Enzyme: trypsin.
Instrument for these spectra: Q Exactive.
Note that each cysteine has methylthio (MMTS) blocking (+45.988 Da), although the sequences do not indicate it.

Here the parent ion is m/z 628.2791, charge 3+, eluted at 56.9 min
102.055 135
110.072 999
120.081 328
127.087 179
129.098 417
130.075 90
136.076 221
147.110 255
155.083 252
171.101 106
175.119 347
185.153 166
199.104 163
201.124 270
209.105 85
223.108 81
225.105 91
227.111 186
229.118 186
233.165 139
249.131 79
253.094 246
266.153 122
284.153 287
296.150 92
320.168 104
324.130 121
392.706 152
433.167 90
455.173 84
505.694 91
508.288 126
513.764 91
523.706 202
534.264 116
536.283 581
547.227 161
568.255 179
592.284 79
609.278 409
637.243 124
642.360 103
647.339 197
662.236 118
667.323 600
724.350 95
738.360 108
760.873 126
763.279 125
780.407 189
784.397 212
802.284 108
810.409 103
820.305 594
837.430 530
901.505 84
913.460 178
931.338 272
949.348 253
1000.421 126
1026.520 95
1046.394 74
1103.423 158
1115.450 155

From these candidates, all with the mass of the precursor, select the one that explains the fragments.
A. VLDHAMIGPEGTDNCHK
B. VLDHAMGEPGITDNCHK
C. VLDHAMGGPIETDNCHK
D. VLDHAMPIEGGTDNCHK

Option: A; peptide: VLDHAMIGPEGTDNCHK. Matched b and y ions by option: 12 for A, 6 for B, 6 for C and 6 for D.

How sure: high
Peak annotations:
102.055	immonium E
110.072	immonium H
324.130	internal DHA
433.167	y3
455.173	internal DHAM
508.288	a5
523.706	y9(2+)
536.283	b5
662.236	y5
667.323	b6
763.279	y6
780.407	b7
802.284	y7-H2O
820.305	y7
837.430	b8
931.338	y8-H2O
949.348	y8
1046.394	y9
1103.423	y10